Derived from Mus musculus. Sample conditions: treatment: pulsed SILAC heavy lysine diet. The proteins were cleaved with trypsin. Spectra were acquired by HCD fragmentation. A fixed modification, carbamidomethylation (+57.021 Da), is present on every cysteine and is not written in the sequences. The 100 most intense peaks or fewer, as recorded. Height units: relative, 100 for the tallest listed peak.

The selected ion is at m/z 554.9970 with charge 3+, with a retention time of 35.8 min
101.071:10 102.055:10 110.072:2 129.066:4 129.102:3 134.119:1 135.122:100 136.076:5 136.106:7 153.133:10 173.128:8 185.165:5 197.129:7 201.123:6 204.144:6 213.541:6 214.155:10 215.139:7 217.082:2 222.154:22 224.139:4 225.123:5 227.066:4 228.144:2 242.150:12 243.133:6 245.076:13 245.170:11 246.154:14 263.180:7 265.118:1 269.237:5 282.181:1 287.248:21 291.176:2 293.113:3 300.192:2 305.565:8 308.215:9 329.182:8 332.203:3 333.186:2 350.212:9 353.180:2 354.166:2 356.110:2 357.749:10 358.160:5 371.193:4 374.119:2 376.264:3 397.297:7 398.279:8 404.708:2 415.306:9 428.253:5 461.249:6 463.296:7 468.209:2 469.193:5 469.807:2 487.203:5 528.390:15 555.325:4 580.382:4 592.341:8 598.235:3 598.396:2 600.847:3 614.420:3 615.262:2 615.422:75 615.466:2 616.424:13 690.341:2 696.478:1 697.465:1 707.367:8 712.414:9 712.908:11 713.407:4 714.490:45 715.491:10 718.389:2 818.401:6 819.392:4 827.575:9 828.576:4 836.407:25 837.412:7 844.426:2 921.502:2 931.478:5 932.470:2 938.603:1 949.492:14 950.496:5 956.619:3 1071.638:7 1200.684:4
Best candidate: SK[+6.0201]QLEDELVSLQK[+6.0201]K[+6.0201]
How sure: secure
Elemental formula: C53[13C]18H125N19O25
Monoisotopic mass: 1661.9698 Da
Cleavages seen: 12 of 13
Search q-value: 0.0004
Protein match: Tropomyosin alpha-1 chain (Tpm1, P58771)
Organism: Mus musculus
Precursor neutral mass: 1661.969 Da
Peak assignments:
- 153.133: y1 +K[+6.0201]
- 287.248: y2 +K[+6.0201]
- 415.306: y3 +Q
- 528.390: y4 +L
- 615.422: y5 +S
- 308.215: y5²⁺
- 714.490: y6 +V
- 357.749: y6²⁺
- 827.575: y7 +L
- 956.619: y8 +E
- 1071.638: y9 +D
- 1200.684: y10 +E
- 600.847: y10²⁺
- 222.154: b2 +SK[+6.0201]
- 350.212: b3 +Q
- 463.296: b4 +L
- 592.341: b5 +E
- 707.367: b6 +D
- 836.407: b7 +E
- 949.492: b8 +L
- 135.122: y1-H2O
- 136.106: y1-NH3
- 269.237: y2-H2O
- 397.297: y3-H2O
- 398.279: y3-NH3
- 598.396: y5-NH3
- 696.478: y6-H2O
- 697.465: y6-NH3
- 938.603: y8-H2O
- 469.807: y8-H2O²⁺
- 712.414: y12-H2O²⁺
- 712.908: y12-NH3²⁺
- 204.144: b2-H2O
- 332.203: b3-H2O
- 333.186: b3-NH3
- 690.341: b6-NH3
- 818.401: b7-H2O
- 931.478: b8-H2O
- 932.470: b8-NH3
- 921.502: a8
- 173.128: int. SL-CO
- 201.123: int. SL
- 214.155: int. QL-CO
- 215.139: int. LE-CO
- 217.082: int. ED-CO
- 225.123: int. LE-H2O
- 227.066: int. ED-H2O
- 242.150: int. QL
- 243.133: int. LE
- 245.076: int. ED
- 263.180: int. K[+6.0201]Q
- 282.181: int. LVS-H2O
- 300.192: int. LVS
- 329.182: int. SLQ
- 353.180: int. QLE-H2O
- 356.110: int. EDE-H2O
- 358.160: int. LED
- 371.193: int. QLE
- 374.119: int. EDE
- 376.264: int. K[+6.0201]QL
- 428.253: int. VSLQ
- 487.203: int. LEDE
- 101.071: Imm-Q
- 102.055: Imm-E
- 616.424: y5 iso1
- 713.407: y12-NH3²⁺ iso1
- 715.491: y6 iso1
- 828.576: y7 iso1
- 837.412: b7 iso1
- 950.496: b8 iso1